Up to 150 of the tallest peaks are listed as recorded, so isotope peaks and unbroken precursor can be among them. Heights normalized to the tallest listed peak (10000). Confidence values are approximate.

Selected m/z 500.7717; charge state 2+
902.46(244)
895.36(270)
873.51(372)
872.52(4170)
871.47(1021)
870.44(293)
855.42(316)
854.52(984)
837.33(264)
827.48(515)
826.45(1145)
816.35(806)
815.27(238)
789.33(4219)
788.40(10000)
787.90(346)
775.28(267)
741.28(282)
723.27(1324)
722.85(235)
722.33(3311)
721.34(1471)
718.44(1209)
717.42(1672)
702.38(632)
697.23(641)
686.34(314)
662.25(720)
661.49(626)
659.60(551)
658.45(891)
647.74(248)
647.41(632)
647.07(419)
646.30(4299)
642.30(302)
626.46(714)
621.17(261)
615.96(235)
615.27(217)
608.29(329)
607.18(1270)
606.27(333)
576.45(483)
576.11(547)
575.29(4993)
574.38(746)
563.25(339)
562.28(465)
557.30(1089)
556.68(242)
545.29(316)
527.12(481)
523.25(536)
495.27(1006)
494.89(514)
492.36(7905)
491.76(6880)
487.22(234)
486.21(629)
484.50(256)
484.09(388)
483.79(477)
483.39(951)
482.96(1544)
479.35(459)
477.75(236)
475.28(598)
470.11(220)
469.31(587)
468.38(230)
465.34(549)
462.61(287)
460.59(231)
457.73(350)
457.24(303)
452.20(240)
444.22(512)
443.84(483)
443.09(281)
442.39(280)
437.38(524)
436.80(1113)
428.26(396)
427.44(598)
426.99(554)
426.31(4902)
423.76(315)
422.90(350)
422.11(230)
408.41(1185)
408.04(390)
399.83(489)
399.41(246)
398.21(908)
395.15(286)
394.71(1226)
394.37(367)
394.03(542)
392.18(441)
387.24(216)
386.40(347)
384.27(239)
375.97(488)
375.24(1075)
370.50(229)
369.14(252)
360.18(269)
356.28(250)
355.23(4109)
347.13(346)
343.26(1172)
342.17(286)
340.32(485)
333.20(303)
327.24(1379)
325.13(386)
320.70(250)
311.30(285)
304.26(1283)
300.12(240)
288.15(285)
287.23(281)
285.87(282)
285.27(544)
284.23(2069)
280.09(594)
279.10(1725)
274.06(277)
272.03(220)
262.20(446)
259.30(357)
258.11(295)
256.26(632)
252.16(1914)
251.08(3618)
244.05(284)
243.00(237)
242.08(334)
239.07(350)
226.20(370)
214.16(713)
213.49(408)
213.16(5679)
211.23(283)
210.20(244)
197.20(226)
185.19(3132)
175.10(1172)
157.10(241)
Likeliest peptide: VLAAAAEAER (confidence 0.99)
Modifications: none
Formula: C42H73N13O15
Error: -6.1 ppm
Bond coverage: 7 of 9
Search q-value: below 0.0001
Neutral mass: 999.529 Da
Annotated peaks:
- y1+, 175.10
- a2+, 185.19
- b2+, 213.16
- a3+, 256.26
- b3+, 284.23
- y2+, 304.26
- a4+, 327.24
- b4+, 355.23
- b4+ isotope, 356.28
- y3+, 375.24
- y8++, 394.71
- b5+, 426.31
- b6-H2O+, 479.35
- p-H2O++, 491.76
- y5-H2O+, 557.30
- y5+, 575.29
- y5+ isotope, 576.11
- y6+, 646.30
- y7+, 717.42
- y8+, 788.40
- y8+ isotope, 789.33
- b9+, 826.45
- b9+ isotope, 827.48

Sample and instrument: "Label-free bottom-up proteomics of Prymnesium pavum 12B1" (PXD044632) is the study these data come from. The biological material was derived from Prymnesium parvum. Sample conditions: strain: 12B1; material: lyophilized cell pellet; extract: tryptic peptides (urea/SDS lysate). The enzyme used for digestion was trypsin. Spectra were acquired by CID fragmentation; the instrument was Orbitrap Fusion. Fragments were measured at unit resolution, so match them within 0.5 m/z.